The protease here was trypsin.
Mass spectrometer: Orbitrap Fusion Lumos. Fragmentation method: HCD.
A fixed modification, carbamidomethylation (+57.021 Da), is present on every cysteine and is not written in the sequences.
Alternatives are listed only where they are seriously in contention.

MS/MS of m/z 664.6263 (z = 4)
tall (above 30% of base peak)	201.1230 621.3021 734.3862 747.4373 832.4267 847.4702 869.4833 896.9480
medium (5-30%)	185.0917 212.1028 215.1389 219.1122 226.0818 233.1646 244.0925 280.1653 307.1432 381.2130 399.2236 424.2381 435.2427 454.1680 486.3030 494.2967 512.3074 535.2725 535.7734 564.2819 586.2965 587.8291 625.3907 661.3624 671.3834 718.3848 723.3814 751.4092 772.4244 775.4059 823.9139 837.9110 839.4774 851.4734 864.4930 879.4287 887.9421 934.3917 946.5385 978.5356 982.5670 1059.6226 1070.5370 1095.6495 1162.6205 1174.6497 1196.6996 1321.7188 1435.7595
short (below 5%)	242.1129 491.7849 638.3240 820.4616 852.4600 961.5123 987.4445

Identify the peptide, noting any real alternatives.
{"GTTLQHLLNPSPSLTIIPTNAPNKK": "firm, 99%"}

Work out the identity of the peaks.
486.3030 -> y4, 671.3834 -> y6, 772.4244 -> y7, 869.4833 -> y8, 435.2427 -> y8 2+, 982.5670 -> y9, 491.7849 -> y9 2+, 1095.6495 -> y10, 1196.6996 -> y11, 747.4373 -> y14 2+, 839.4774 -> y16 2+, 638.3240 -> b6, 751.4092 -> b7, 864.4930 -> b8, 978.5356 -> b9, 1162.6205 -> b11, 851.4734 -> y8-H2O, 852.4600 -> y8-NH3, 242.1129 -> b3-H2O, 621.3021 -> b6-NH3, 734.3862 -> b7-NH3, 847.4702 -> b8-NH3, 424.2381 -> b8-NH3 2+, 961.5123 -> b9-NH3, 185.0917 -> internal PS, 212.1028 -> internal NP, 215.1389 -> internal TL, 399.2236 -> internal PSLT, 512.3074 -> internal PSLTI, 625.3907 -> internal PSLTII
Likely co-fragmented peptide: SLENNNFDLVILGEKCK (3+), giving 201.1230 -> b2, 307.1432 -> y2, 564.2819 -> y4, 934.3917 -> b8, 946.5385 -> y8, 1059.6226 -> y9, 1174.6497 -> y10, 1321.7188 -> y11, 1435.7595 -> y12